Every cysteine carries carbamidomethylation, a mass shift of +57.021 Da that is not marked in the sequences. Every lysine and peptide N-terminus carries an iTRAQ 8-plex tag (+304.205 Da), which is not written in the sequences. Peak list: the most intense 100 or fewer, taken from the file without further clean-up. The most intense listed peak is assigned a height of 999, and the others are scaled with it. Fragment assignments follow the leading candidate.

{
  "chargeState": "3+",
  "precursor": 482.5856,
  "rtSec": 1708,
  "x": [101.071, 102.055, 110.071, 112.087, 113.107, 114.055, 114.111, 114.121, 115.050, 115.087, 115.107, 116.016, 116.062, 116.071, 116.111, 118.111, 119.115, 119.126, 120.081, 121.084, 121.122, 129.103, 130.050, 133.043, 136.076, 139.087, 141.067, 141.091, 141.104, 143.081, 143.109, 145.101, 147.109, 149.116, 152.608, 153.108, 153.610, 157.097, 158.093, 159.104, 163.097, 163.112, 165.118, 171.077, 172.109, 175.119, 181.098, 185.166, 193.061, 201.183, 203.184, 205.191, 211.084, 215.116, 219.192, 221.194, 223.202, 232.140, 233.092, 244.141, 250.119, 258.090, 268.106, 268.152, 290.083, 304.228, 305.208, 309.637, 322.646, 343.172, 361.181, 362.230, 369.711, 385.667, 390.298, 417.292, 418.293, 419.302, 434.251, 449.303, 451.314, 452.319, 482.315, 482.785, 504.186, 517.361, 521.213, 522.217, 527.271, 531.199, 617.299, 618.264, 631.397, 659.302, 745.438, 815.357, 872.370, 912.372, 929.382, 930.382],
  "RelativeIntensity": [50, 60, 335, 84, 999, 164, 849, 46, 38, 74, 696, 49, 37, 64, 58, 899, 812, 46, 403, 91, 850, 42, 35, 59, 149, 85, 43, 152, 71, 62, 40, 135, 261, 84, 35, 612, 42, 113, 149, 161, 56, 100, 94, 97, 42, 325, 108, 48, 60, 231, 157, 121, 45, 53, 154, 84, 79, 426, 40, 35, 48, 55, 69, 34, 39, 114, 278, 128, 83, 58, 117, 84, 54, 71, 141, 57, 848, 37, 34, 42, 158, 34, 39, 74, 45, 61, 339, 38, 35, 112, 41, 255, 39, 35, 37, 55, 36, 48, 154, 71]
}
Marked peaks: 175.119 y1, 232.140 y2, 361.181 y3, 181.098 y3^2, 521.213 y4, 618.264 y5, 309.637 y5^2, 815.357 y7, 872.370 y8, 929.382 y9, 418.293 b1, 517.361 b2, 631.397 b4, 745.438 b5, 158.093 y1-NH3, 215.116 y2-NH3, 343.172 y3-H2O, 504.186 y4-NH3, 912.372 y9-NH3, 390.298 a1, 102.055 Imm-E, 112.087 Imm-R-NH3, 133.043 Imm-C(cam), 113.107 reporter, 114.111 reporter, 114.121 reporter, 115.107 reporter, 116.111 reporter, 118.111 reporter, 119.115 reporter, 121.122 reporter, 522.217 y4 M+1, 930.382 y9 M+1
Top hit: LVGGNT[Dehydrated]PCEGR
Conf.: highly likely, 90%
Also possible: none found
Mods: dehydration on T6; Theoretical neutral mass: 1444.7400 Da; Mass error: -3.4 ppm; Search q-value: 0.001; Neutral mass: 1444.735 Da

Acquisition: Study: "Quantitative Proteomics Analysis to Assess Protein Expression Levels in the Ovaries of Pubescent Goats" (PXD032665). The analysed material came from Capra hircus. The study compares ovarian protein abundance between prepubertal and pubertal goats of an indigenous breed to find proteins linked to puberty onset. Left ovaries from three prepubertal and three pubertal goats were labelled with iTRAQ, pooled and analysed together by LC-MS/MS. Sample details: strain: Anhui white goat; material: ovary; itraq mix: prepubertal and pubertal ovaries. Digested with trypsin. For these measurements the instrument was Q Exactive HF.